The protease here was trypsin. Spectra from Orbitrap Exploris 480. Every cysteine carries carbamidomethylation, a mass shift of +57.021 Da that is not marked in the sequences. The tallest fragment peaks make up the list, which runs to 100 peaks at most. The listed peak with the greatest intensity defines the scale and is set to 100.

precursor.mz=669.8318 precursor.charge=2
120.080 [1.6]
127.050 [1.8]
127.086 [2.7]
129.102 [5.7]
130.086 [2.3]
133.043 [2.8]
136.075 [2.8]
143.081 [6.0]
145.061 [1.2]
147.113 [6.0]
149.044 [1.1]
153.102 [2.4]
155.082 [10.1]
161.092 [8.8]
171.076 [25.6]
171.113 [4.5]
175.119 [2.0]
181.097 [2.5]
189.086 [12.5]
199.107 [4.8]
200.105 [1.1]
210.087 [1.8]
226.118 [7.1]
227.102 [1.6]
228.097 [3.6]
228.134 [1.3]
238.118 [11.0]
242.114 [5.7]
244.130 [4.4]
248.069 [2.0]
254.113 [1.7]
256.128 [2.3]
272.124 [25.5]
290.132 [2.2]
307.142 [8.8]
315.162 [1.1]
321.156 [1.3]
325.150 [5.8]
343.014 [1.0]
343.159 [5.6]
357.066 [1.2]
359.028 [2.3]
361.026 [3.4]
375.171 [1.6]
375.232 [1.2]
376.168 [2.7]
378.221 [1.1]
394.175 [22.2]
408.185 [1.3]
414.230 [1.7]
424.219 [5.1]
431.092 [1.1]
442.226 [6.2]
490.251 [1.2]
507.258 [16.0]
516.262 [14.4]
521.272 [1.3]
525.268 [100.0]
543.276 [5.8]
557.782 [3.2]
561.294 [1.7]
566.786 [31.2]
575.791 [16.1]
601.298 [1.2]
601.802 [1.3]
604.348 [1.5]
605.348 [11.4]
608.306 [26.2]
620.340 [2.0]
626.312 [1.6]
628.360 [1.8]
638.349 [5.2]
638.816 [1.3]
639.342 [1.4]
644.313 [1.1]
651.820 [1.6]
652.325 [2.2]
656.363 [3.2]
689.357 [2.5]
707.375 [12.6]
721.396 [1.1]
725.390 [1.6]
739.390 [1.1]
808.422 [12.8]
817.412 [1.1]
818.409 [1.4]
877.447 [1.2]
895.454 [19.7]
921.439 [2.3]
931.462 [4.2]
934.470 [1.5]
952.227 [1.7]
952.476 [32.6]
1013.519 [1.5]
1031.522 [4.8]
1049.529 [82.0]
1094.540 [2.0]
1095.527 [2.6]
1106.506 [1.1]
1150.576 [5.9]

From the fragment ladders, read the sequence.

The neutral mass is 1337.649 Da for the 2+ precursor at m/z 669.8318.

y ladder as read from the C-terminus, with water plus a proton (19.018) as the base:
y1 147.113: +128.095 = K
y2 307.142: +160.029 = C(+57.02)
y3 394.175: +87.033 = S
y4 507.258: +113.083 = L/I
y5 608.306: +101.048 = T
y6 707.375: +99.069 = V
y7 808.422: +101.047 = T
y8 895.454: +87.032 = S
y9 952.476: +57.022 = G
y10 1049.529: +97.053 = P
y11 1150.576: +101.047 = T
From the end of the y ladder to the whole peptide (MH+): 188.08 = a gap that could be G + M, or S + T

From a start of one proton (1.007), the b ions read from the N-terminal end:
b2 189.086: +188.079 = a gap that could be G + M, or S + T
b3 290.132: +101.046 = T

That gives [gap 188.079]TPGSTVTLSCK; these steps do not settle the rest. Leu and Ile weigh the same, so both are written L.

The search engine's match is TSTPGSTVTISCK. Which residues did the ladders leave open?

- TS: calculated 188.080, observed 188.079
Calculated mass 1337.650 Da; observed 1337.649 Da.

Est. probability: 0.99
Ion assignments:
int PG-CO	127.086
y1-H2O+	129.102
y1-NH3+	130.086
C(cam) immonium	133.043
y1+	147.113
int PG	155.082
a2+	161.092
b2-H2O+	171.076
int TP-CO	171.113
int TP-H2O	181.097
b2+	189.086
int TP	199.107
int TPG-H2O	238.118
int PGS	242.114
int SC	248.069
int TPG	256.128
b3-H2O+	272.124
b3+	290.132
y2+	307.142
int STPG	343.159
y3-H2O+	376.168
y3+	394.175
int PGSTV	442.226
y4+	507.258
y10-H2O++	516.262
y10++	525.268
int PGSTVT	543.276
y11-H2O++	566.786
y11++	575.791
y5+	608.306
y6-H2O+	689.357
y6+	707.375
y7+	808.422
y8-H2O+	877.447
y8+	895.454
y9-H2O+	934.470
y9+	952.476
y10-H2O+	1031.522
y10+	1049.529
y11+	1150.576
Looks chimeric with: GSVYNQQADSIR, 2+, precursor 669.33. Ions: b2+ 145.061, y1+ 175.119, b3+ 244.130, y3+ 375.232, y7+ 817.412, y8+ 931.462